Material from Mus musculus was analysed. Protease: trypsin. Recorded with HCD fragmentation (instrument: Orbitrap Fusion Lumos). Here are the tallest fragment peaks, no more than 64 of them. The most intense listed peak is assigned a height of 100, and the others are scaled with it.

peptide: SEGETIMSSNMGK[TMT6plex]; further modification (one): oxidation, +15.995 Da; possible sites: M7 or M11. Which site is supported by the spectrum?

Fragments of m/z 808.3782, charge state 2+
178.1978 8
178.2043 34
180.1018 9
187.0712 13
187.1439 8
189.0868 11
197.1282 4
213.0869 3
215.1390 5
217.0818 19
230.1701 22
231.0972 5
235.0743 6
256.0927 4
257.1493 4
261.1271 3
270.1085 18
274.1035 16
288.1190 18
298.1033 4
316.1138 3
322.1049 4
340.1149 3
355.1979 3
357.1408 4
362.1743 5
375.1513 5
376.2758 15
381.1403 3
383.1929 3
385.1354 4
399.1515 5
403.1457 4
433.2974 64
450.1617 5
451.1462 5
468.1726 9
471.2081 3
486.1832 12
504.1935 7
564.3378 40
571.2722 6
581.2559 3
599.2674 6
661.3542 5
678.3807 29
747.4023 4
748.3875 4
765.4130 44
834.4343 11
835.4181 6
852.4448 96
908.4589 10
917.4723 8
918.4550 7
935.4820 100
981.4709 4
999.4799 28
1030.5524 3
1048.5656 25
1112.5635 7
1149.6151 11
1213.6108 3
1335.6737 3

Result: site M7, SEGETIM[Oxidation]SSNMGK[TMT6plex]. The ion evidence from y3 at 564.3378, y5 at 765.4130 and y6 at 852.4448 matches a modified M7 and not a modification on M11.

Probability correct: 0.99
Annotation:
187.07,internal EG
187.14,internal TI-CO
189.09,a2
197.13,internal TI-H2O
213.09,internal ET-H2O
215.14,internal TI
217.08,b2
230.17,whole tag
231.10,internal ET
235.07,internal M[Oxidation]S
256.09,b3-H2O
261.13,internal IM[Oxidation]
270.11,internal GET-H2O
274.10,b3
288.12,internal GET
298.10,internal EGE-H2O
316.11,internal EGE
322.10,internal M[Oxidation]SS
362.17,internal TIM[Oxidation]
375.15,a4
376.28,y1
385.14,b4-H2O
403.15,b4
433.30,y2
486.18,b5-H2O
504.19,b5
564.34,y3
599.27,b6-H2O
661.35,y4-NH3
678.38,y4
747.40,y5-H2O
748.39,y5-NH3
765.41,y5
834.43,y6-H2O
835.42,y6-NH3
852.44,y6
935.48,y7-CH4SO
981.47,y7-H2O
999.48,y7
1048.57,y8-CH4SO
1112.56,y8
1149.62,y9-CH4SO
1213.61,y9
1335.67,y11-CH4SO